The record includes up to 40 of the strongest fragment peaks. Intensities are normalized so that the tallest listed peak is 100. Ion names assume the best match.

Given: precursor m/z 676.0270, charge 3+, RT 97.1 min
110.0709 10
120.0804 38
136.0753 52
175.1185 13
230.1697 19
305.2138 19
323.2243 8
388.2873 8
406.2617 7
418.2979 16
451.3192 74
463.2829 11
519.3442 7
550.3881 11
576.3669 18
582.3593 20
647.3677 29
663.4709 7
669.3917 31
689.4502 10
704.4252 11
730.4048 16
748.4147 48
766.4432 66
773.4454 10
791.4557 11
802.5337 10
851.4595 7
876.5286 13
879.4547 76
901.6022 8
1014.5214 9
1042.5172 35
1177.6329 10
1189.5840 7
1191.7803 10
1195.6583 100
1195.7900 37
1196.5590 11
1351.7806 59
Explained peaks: 451.3192 -> y1; 582.3593 -> y2; 669.3917 -> y3; 766.4432 -> y4; 418.2979 -> b1; 647.3677 -> b3; 748.4147 -> b4; 879.4547 -> b5; 1042.5172 -> b6; 1189.5840 -> b7; 730.4048 -> b4-H2O; 851.4595 -> a5; 1014.5214 -> a6; 120.0804 -> F immonium; 136.0753 -> Y immonium; 305.2138 -> whole tag
Sequence: (tmtpro)-INDTMYFAPSMK(tmtpro) (99%)
Molecular formula: C79[13C]14H146N16[15N]4O25S2; Theoretical neutral mass: 2025.0561 Da; Share of listed intensity explained: 56%; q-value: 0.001; Source protein: H/ACA ribonucleoprotein complex non-core subunit NAF1 (Naf1, Q3UMQ8); Position in protein: 262-273; Organism: Mus musculus

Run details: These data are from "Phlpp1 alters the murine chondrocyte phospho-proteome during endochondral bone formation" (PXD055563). The biological material was derived from Mus musculus. Recorded for this sample: material: chondrocytes; extract: total protein (unenriched); fraction: 01. Peptides were generated by digestion with trypsin. The instrument used was Orbitrap Fusion Lumos.